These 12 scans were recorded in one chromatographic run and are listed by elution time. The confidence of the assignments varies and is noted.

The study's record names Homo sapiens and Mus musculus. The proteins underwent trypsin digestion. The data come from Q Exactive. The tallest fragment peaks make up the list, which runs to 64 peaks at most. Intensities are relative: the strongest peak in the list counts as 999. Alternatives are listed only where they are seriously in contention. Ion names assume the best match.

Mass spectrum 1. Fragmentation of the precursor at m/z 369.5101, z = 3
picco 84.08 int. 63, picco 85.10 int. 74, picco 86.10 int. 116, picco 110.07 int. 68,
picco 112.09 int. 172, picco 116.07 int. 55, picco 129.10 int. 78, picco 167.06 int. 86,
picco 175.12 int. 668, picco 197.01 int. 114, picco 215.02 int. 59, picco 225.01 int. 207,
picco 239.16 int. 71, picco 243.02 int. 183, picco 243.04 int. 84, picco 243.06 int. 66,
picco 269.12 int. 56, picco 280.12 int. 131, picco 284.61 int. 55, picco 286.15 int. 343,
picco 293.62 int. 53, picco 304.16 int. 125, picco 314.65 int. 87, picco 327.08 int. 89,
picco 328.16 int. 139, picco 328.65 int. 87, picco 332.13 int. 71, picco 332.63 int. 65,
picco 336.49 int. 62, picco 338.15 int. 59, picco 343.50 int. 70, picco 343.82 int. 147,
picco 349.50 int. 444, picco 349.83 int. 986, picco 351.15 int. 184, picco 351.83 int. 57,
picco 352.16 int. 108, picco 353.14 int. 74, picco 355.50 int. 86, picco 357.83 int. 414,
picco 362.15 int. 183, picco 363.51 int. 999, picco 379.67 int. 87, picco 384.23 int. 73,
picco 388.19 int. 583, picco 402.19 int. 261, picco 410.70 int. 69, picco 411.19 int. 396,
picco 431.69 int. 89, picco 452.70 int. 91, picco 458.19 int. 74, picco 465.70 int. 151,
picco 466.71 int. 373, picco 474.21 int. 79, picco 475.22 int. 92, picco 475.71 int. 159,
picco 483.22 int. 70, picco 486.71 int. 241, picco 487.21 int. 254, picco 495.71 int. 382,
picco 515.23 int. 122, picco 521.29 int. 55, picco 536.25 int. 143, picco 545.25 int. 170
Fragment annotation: none made
ID: unidentified

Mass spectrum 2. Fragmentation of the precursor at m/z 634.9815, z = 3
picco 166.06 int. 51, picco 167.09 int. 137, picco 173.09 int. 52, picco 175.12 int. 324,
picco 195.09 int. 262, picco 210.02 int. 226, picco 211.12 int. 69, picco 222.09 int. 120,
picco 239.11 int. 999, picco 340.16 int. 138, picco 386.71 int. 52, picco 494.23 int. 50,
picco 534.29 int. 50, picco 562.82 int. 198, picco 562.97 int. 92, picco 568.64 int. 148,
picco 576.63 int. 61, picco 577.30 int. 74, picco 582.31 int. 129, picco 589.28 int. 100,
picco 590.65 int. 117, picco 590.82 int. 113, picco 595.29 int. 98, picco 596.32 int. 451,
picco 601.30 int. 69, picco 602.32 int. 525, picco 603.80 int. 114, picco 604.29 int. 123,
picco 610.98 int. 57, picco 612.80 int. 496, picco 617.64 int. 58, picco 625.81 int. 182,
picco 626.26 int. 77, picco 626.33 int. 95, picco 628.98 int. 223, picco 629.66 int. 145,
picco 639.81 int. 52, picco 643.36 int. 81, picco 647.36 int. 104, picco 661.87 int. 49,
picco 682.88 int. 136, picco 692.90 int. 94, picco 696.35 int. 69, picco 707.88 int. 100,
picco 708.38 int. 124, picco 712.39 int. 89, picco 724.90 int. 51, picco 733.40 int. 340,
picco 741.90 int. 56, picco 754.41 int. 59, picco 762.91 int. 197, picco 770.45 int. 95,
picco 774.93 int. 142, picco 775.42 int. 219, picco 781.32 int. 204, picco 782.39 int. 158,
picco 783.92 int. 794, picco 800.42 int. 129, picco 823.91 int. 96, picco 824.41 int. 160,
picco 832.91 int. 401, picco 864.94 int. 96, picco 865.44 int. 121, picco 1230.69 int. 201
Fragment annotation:
b2 239.11
y16-H3PO4++ 783.92
precursor-H3PO4+++ 602.32
y16++ 832.91
y15-H3PO4++ 733.40
y1 175.12
precursor-H2O+++ 628.98
y16-NH3++ 824.41
y15++ 782.39
b3 340.16
y14-H3PO4++ 682.88
y11++ 604.29
y12-H3PO4++ 590.82
y13-H3PO4++ 647.36
y16-H2O++ 823.91
y6-NH3 626.33
y7-H3PO4 712.39
y6 643.36
y17+++ 601.30
a2 211.12
y13++ 696.35
y12++ 639.81
int TA 173.09
b5-H2O 494.23
ID: THTTALAGRSPS[Phospho]PASGRR (confidence 0.60) or THTTALAGRS[Phospho]PSPASGRR (confidence 0.25)

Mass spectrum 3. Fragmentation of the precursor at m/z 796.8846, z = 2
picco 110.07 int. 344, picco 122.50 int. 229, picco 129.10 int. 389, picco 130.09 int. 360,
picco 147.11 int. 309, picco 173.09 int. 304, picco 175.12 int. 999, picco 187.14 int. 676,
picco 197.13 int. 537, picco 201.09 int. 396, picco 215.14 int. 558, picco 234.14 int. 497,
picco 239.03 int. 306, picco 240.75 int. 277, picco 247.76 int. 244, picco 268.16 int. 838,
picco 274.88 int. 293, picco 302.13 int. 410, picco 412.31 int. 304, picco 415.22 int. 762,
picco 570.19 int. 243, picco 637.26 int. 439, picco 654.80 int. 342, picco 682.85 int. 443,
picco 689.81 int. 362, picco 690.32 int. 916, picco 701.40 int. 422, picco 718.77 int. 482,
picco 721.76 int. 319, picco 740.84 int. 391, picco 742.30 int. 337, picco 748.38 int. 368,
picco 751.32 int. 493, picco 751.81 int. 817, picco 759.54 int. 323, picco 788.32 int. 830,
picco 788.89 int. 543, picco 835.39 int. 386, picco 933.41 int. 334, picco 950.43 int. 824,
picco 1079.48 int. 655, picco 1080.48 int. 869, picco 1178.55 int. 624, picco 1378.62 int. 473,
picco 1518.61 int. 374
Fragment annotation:
y9 13C 1080.48
b3-H2O 268.16
y8 950.43
b4 415.22
a2 187.14
y9 1079.48
y10 1178.55
b2 215.14
b2-H2O 197.13
y2 234.14
y12 1378.62
y5 637.26
int TAE 302.13
y1-H2O 129.10
y12++ 689.81
y1-NH3 130.09
y8-NH3 933.41
y1 147.11
ID: LTAEVENAKC[Carbamidomethyl]QN[Deamidated]SK (confidence 0.85) or LTAEVENAKC[Carbamidomethyl]Q[Deamidated]NSK (confidence 0.10)

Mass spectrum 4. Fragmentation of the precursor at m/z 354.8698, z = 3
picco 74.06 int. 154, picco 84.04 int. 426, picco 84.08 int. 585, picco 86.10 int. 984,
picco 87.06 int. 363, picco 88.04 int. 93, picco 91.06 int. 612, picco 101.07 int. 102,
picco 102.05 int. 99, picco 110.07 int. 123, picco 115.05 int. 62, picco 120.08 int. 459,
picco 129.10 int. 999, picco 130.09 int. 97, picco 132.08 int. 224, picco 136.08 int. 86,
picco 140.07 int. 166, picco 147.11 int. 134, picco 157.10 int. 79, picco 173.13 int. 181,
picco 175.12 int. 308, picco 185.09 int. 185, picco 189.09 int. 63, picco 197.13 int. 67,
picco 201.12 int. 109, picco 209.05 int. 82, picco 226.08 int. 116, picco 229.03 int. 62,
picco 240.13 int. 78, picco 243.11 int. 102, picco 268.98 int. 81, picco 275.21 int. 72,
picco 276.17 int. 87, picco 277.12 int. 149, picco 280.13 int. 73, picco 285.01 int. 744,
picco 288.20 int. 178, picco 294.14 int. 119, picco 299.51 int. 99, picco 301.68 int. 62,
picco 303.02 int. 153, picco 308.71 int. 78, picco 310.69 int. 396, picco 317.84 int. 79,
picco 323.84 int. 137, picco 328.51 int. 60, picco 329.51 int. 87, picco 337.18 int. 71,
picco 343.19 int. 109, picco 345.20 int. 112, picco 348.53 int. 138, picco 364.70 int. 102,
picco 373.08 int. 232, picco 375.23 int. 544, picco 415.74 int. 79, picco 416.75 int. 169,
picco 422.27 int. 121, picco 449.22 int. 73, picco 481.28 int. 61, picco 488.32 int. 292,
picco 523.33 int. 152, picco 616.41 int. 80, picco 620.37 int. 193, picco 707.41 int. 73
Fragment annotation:
y1-H2O 129.10
L/I immonium 86.10
K-NH3 immonium 84.08
F immonium 120.08
Q-NH3 immonium 84.04
y5++ 310.69
a1 87.06
y5 620.37
y1++ 74.06
y4 523.33
y1 147.11
y3 422.27
b2-NH3 226.08
y6-H2O++ 345.20
b2 243.11
Q immonium 101.07
y1-NH3 130.09
y6 707.41
y2 275.21
y5-H2O++ 301.68
ID: NQISPTFKK (confidence 0.99)

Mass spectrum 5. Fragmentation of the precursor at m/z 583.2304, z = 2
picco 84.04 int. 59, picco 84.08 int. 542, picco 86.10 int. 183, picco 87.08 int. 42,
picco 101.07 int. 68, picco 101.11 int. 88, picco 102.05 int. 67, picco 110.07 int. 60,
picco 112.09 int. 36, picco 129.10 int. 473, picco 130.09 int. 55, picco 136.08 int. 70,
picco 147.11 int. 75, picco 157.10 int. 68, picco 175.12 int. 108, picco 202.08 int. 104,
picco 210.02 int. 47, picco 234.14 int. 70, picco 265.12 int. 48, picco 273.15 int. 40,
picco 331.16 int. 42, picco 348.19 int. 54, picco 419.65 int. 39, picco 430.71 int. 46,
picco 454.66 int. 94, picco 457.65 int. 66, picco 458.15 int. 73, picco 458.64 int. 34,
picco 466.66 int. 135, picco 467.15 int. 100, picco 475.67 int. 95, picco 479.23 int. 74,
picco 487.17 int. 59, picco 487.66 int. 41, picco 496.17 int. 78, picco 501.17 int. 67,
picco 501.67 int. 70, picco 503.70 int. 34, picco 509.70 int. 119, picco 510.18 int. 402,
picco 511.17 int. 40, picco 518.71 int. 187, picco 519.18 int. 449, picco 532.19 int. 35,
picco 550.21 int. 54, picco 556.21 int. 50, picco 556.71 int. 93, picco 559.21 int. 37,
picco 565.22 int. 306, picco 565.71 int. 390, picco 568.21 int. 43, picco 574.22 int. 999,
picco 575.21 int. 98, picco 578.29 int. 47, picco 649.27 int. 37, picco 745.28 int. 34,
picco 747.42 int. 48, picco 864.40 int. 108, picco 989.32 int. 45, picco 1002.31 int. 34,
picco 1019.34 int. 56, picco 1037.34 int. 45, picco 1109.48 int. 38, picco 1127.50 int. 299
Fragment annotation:
precursor-H2O++ 574.22
K-NH3 immonium 84.08
y1-H2O 129.10
y8++ 518.71
y8-H2O++ 509.70
K immonium 101.11
y1 147.11
y4 479.23
Y immonium 136.08
y2 234.14
Q immonium 101.07
a1 102.05
E-H2O immonium 84.04
b8 1019.34
y1-NH3 130.09
y3 348.19
a2 265.12
y5 578.29
y3-NH3 331.16
y6 745.28
b8-NH3 1002.31
ID: EYQEVMNSK with a calcium ion in place of two protons (+37.947 Da); the site is not settled (confidence 0.75) or none of these (confidence 0.25)

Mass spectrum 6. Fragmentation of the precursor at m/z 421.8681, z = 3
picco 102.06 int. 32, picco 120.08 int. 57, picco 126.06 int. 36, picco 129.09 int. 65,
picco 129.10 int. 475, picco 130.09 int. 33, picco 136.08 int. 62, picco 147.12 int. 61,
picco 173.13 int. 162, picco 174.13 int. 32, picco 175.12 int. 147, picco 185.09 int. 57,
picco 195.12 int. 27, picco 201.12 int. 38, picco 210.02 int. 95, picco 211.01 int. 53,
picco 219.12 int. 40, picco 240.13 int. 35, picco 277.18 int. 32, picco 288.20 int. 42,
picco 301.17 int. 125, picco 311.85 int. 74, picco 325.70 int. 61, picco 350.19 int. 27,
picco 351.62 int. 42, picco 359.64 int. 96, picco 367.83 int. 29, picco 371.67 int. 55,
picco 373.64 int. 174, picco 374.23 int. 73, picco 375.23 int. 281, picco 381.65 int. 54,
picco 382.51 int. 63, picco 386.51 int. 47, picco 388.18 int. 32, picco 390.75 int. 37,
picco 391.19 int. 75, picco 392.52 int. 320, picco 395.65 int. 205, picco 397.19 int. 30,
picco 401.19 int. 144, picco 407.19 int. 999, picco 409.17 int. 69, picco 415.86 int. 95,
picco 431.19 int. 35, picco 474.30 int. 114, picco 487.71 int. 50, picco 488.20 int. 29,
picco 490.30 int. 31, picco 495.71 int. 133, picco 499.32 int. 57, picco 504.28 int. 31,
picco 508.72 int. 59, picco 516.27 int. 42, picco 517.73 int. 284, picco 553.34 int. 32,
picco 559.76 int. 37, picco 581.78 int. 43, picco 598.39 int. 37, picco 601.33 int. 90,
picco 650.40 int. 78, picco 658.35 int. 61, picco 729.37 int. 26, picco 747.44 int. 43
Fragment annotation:
y8++ 517.73
y3 375.23
b6++ 395.65
y1 175.12
y4 474.30
precursor-H2O+++ 415.86
Y immonium 136.08
y8-H2O++ 508.72
y6++ 371.67
y9++ 581.78
y2 288.20
ID: TKYETEVSLR + a calcium ion in place of two protons (+37.947 Da) (site open) (confidence 0.90)

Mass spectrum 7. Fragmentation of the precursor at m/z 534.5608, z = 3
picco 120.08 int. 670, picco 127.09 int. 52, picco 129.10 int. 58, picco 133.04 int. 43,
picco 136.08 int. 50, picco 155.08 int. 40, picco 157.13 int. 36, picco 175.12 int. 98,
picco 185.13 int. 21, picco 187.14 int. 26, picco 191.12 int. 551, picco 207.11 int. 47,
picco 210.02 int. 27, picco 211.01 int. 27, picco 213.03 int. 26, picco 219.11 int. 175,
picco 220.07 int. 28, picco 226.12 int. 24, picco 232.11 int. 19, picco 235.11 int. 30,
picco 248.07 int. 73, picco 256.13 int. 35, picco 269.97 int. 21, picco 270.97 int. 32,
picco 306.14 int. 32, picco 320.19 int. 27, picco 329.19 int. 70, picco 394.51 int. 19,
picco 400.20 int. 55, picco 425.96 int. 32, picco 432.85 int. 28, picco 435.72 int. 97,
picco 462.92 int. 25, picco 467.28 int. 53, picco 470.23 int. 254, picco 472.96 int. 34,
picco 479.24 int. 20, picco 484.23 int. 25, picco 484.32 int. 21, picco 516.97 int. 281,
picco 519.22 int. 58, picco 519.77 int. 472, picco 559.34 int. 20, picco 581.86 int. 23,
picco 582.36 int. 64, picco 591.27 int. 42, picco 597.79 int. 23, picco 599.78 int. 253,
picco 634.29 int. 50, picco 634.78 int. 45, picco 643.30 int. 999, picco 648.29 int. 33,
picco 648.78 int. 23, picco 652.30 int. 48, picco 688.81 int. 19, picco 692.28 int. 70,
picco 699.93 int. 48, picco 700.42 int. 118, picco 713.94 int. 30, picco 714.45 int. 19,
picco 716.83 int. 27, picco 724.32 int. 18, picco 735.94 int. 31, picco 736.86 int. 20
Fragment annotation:
y12-H3PO4++ 643.30
F immonium 120.08
a2 191.12
y10-H3PO4++ 519.77
y9-H3PO4++ 470.23
y11-H3PO4++ 599.78
b2 219.11
y1 175.12
y8++ 435.72
int SC[Carbamidomethyl] 248.07
y12++ 692.28
y3 329.19
y9++ 519.22
y7++ 400.20
y4-H2O 467.28
int GP-CO 127.09
int FS-CO 207.11
C(cam) immonium 133.04
int GP 155.08
b3 306.14
int FS 235.11
y11+++ 432.85
int SC[Carbamidomethyl]-CO 220.07
y6++ 320.19
y13-H3PO4++ 716.83
ID: AFSC[Carbamidomethyl]VS[Phospho]AC[Carbamidomethyl]GPRPGR (confidence 0.99)

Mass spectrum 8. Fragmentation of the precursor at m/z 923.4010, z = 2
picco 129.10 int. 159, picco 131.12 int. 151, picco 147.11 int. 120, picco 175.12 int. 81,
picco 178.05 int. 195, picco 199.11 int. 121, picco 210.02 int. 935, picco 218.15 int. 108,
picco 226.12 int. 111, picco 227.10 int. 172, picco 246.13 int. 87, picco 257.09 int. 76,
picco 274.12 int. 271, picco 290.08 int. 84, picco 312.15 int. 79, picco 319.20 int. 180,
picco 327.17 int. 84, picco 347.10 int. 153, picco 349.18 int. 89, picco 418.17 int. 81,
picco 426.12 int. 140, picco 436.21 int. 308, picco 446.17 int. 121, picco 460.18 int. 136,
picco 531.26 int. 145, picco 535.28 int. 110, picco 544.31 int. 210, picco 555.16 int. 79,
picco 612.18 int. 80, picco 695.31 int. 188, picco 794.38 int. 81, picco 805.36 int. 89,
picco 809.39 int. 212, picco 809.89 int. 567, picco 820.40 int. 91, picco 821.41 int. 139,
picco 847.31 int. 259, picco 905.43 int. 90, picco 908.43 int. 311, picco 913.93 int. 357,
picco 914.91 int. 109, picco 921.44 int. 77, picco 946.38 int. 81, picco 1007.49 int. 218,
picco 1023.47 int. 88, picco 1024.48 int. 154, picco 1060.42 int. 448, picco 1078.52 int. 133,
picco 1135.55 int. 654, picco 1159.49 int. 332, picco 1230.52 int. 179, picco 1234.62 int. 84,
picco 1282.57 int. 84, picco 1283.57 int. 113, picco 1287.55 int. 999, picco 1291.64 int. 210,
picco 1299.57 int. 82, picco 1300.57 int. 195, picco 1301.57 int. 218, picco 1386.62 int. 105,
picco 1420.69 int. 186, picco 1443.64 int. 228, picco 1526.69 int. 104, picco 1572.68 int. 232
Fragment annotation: none made
ID: not identified

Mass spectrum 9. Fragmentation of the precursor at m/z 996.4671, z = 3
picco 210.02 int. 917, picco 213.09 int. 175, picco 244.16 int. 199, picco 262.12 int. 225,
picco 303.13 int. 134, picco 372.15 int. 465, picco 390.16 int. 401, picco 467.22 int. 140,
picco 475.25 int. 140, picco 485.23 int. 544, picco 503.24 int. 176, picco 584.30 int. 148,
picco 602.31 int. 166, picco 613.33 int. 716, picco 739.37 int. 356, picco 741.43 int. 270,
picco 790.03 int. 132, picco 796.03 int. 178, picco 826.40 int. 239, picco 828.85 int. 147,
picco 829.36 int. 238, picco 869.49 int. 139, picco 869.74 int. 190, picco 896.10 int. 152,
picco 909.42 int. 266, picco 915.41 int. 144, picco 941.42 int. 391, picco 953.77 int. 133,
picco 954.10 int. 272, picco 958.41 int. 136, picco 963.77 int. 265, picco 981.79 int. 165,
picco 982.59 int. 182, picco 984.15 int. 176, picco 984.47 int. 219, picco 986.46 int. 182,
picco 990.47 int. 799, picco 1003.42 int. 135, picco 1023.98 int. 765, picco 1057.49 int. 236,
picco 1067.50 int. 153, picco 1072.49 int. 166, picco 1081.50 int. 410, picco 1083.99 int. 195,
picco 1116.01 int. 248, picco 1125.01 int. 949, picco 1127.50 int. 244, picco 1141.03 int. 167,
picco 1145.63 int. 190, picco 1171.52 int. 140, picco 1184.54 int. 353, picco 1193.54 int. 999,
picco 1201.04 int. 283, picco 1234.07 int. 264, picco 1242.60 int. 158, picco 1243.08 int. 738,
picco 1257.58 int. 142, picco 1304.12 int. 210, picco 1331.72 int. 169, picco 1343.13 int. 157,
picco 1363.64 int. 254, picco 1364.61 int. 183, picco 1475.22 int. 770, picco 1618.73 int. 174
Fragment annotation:
y20++ 1193.54
y19++ 1125.01
precursor-H2O+++ 990.47
y21++ 1243.08
b5-H2O 485.23
b4-H2O 372.15
y18++ 1081.50
b4 390.16
b7 739.37
y20-H2O++ 1184.54
b20++ 1201.04
y21-H2O++ 1234.07
y19-H2O++ 1116.01
b8 826.40
y2 244.16
b5 503.24
y18-H2O++ 1072.49
b6 602.31
y23++ 1343.13
b6-H2O 584.30
a5 475.25
b3 303.13
ID: SSQSLVHSNGNTYLNWY[Phospho]LQKAGQSPK (confidence 0.55) or SSQSLVHSNGNTY[Phospho]LNWYLQKAGQSPK (confidence 0.30)

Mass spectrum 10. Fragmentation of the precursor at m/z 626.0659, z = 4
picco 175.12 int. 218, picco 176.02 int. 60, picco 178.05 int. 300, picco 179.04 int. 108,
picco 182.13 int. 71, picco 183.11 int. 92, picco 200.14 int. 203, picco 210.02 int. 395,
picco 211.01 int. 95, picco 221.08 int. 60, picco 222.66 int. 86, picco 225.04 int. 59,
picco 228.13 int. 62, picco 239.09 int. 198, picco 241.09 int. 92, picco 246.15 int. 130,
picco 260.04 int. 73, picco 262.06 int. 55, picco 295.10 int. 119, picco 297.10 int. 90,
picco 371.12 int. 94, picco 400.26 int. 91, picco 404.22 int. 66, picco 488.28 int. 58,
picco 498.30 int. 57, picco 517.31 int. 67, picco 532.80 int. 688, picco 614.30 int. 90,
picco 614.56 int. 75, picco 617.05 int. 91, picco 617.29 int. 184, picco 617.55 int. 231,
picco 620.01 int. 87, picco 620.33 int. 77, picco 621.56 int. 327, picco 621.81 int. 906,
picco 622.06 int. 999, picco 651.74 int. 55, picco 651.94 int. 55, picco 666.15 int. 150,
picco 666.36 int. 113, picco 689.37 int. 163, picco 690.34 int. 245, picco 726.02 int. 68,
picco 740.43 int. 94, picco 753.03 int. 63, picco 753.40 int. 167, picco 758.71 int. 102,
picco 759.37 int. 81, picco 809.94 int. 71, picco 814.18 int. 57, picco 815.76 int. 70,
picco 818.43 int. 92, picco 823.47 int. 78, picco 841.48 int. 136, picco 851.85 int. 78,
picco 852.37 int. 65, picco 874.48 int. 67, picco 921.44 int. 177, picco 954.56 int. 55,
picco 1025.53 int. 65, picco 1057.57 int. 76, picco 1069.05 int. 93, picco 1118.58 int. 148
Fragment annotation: none made
ID: none found

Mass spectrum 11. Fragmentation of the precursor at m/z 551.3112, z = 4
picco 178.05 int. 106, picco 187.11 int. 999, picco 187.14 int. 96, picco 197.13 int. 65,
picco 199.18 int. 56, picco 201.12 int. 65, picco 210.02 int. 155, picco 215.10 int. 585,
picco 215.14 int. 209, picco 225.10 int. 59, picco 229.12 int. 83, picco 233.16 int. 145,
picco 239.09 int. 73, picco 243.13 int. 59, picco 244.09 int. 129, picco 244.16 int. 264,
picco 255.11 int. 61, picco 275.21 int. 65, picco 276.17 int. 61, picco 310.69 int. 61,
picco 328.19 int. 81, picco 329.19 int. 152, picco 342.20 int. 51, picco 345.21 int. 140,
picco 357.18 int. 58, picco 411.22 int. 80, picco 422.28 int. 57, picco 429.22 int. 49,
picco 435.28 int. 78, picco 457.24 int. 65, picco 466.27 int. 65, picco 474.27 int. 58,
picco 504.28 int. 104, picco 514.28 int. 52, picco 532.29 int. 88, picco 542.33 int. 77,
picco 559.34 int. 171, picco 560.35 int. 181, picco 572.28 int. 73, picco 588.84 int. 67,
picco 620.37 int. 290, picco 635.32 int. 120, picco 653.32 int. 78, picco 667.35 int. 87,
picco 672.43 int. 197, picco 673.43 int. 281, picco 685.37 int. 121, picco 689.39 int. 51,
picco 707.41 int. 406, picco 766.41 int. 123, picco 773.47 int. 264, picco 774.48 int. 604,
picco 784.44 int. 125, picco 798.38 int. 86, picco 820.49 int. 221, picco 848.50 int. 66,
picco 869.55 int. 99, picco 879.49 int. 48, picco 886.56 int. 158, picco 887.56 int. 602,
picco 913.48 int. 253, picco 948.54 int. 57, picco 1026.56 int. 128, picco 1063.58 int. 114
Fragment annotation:
y6 707.41
y5 620.37
b8 913.48
y7 820.49
a2 233.16
b9 1026.56
b7 784.44
b6 685.37
y9 1063.58
y9++ 532.29
b6-H2O 667.35
b5 572.28
y10++ 588.84
b8++ 457.24
y8-NH3++ 466.27
y2 275.21
y5++ 310.69
int LN[Deamidated]Q 357.18
int PTFK 474.27
y8 948.54
y3 422.28
int LVE 342.20
y6-H2O 689.39
ID: FLSHSLVELLN[Deamidated]QISPTFKK (confidence 0.95)

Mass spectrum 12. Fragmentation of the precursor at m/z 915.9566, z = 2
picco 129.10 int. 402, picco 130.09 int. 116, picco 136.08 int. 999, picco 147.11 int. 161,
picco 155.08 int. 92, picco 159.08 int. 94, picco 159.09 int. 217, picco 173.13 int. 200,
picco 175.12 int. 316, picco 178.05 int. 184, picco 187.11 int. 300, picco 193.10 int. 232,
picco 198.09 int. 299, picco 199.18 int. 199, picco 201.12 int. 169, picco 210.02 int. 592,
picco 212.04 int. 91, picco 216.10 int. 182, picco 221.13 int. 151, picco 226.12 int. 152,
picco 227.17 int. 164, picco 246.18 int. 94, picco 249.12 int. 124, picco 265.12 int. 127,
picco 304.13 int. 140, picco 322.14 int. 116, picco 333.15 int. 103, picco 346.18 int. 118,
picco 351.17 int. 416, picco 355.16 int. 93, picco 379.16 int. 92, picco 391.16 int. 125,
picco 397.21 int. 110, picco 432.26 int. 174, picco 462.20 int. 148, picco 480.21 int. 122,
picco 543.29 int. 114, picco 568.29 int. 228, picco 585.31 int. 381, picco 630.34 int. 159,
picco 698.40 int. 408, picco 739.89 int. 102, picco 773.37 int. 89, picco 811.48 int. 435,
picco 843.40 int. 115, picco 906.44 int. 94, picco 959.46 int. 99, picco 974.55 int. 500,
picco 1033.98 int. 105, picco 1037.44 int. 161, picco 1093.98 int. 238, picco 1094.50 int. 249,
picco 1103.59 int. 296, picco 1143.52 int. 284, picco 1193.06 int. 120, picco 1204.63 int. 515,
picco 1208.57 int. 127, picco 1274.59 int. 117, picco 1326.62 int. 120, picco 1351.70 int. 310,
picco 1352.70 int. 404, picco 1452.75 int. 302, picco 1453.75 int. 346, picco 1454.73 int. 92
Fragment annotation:
Y immonium 136.08
y9 1204.63
y7 974.55
y6 811.48
a4 351.17
y5 698.40
y10 13C 1352.70
y1-H2O 129.10
y4 585.31
y11 13C 1453.75
y10 1351.70
y11 1452.75
b3-H2O 198.09
y8 1103.59
y4-NH3 568.29
W immonium 159.09
int II-CO 199.18
b3 216.10
y3 432.26
int II 227.17
y1 147.11
int TF-CO 221.13
b5-H2O 462.20
int GYT-H2O 304.13
int YT 265.12
int TF 249.12
b5 480.21
y1-NH3 130.09
int GYT 322.14
y8-H2O++ 543.29
b2 159.08
y2 246.18
b4 379.16
ID: ASGYTFTEYIIH[Oxidation]WVK (confidence 0.75) or none of these (confidence 0.25)